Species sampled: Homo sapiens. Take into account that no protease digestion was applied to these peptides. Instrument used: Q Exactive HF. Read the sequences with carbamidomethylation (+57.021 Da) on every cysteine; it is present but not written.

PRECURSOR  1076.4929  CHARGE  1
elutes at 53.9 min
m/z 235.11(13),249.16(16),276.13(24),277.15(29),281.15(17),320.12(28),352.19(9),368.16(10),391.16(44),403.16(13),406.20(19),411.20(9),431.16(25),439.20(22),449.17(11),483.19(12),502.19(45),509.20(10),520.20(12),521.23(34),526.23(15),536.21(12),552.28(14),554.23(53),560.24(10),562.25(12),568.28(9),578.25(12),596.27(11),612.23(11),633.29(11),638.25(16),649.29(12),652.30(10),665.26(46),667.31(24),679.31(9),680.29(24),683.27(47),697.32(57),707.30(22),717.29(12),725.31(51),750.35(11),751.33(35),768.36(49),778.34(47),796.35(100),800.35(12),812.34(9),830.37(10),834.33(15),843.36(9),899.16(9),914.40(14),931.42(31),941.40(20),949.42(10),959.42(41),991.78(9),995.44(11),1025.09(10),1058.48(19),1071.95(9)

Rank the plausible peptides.
YLEDGFAYV 0.99

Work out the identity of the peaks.
249.16 [a2] | 276.13 [int. GFA] | 277.15 [b2] | 281.15 [y2] | 320.12 [int. DGF] | 352.19 [y3] | 391.16 [int. DGFA] | 406.20 [b3] | 439.20 [int. GFAY] | 449.17 [int. EDGF] | 521.23 [b4] | 560.24 [b5-H2O] | 578.25 [b5] | 697.32 [a6] | 707.30 [b6-H2O] | 725.31 [b6] | 768.36 [a7] | 778.34 [b7-H2O] | 796.35 [b7] | 800.35 [y7] | 931.42 [a8] | 941.40 [b8-H2O] | 959.42 [b8] | 1058.48 [prec-H2O]

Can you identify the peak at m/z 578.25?
The annotation at m/z 578.25 is b5, which stands for the first 5 residues (YLEDG), charge 1+.

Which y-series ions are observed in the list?
y2, y3 and y7.

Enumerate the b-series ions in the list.
b2, b3, b4, b5, b6, b7 and b8.